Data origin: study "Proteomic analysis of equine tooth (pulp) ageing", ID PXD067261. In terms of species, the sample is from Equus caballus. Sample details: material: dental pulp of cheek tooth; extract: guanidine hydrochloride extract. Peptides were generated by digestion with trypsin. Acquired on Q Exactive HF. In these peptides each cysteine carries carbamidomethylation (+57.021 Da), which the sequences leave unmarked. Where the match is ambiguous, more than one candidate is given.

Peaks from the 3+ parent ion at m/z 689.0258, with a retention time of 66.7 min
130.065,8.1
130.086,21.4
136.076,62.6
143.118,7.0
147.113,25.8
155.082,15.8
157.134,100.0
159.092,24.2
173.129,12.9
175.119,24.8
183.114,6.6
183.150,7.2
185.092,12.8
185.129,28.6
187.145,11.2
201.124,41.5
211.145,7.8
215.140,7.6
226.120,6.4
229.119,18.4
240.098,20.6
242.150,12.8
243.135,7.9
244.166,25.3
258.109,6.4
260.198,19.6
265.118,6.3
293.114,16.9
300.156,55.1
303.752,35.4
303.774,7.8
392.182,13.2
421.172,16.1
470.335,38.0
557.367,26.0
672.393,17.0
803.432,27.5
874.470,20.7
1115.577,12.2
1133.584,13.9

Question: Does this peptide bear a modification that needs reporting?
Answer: No, none to report.

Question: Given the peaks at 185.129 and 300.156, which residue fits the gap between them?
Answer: The difference is 115.027, which corresponds to aspartate (D), residue mass 115.027.

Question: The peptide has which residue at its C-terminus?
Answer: K = lysine.

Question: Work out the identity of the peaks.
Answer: [(147.113, "y1 +K"), (260.198, "y2 +L"), (187.145, "y3++ +L"), (470.335, "y4 +P"), (557.367, "y5 +S"), (672.393, "y6 +D"), (803.432, "y7 +M"), (874.470, "y8 +A"), (1133.584, "y11 +GTT"), (185.129, "b2 +AI"), (300.156, "b3 +D"), (130.086, "y1-NH3"), (1115.577, "y11-H2O"), (157.134, "a2"), (183.150, "PL-CO internal"), (185.092, "SP internal"), (201.124, "ID-CO internal"), (211.145, "PL internal"), (229.119, "ID internal"), (240.098, "EQ-H2O internal"), (258.109, "EQ internal"), (265.118, "YE-CO internal"), (293.114, "YE internal"), (392.182, "DIY internal"), (421.172, "YEQ internal"), (136.076, "Imm-Y")]

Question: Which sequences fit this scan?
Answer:
* AIDIYEQVGTTAMDSPLLK, probability 99%

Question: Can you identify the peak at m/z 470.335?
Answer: That peak, m/z 470.335, is y4: the last 4 residues (PLLK), charge 1+.

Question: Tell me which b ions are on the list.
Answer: b2 and b3.

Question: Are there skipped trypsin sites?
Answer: No missed cleavages.

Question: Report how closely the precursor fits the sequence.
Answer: The computed m/z is 689.0222; the error is therefore +5.2 ppm.